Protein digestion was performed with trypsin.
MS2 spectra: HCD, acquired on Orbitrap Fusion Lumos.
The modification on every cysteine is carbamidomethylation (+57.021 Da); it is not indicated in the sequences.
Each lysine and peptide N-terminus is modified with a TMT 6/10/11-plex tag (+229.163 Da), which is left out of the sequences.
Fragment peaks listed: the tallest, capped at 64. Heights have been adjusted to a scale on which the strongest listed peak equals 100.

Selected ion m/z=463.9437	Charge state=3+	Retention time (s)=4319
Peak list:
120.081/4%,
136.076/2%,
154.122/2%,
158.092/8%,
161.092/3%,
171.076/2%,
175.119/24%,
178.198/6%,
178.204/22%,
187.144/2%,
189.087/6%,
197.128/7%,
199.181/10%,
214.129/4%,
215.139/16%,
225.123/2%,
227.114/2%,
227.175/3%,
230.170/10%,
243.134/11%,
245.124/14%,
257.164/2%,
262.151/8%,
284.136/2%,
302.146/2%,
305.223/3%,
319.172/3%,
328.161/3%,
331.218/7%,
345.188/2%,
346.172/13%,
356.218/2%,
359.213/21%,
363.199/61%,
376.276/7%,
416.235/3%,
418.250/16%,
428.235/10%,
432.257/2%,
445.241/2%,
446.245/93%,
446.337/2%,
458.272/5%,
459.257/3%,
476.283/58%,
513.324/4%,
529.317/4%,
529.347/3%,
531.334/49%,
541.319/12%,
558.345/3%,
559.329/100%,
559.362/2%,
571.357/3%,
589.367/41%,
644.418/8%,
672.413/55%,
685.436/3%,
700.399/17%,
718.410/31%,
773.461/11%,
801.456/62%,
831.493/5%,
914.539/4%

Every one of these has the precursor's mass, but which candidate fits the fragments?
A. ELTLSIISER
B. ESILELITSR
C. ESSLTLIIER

Answer: B

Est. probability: 99%
What each peak is: y1-NH3 = 158.092, internal-TS-CO = 161.092, internal-TS-H2O = 171.076, y1 = 175.119, internal-IT-CO = 187.144, internal-TS = 189.087, internal-IT-H2O = 197.128, internal-IL-CO = 199.181, internal-IT = 215.139, internal-LE-H2O = 225.123, internal-IL = 227.175, tag ion = 230.170, internal-LE = 243.134, y2-NH3 = 245.124, y2 = 262.151, a1 = 331.218, y3-H2O = 345.188, y3-NH3 = 346.172, internal-ILE = 356.218, b1 = 359.213, y3 = 363.199, a2 = 418.250, b2-H2O = 428.235, b2 = 446.245, prec-NH3+++ = 458.272, y4-NH3 = 459.257, y4 = 476.283, a3 = 531.334, b3-H2O = 541.319, b3 = 559.329, y5-H2O = 571.357, y5 = 589.367, a4 = 644.418, b4 = 672.413, y6-H2O = 700.399, y6 = 718.410, a5 = 773.461, b5 = 801.456, y7 = 831.493, b6 = 914.539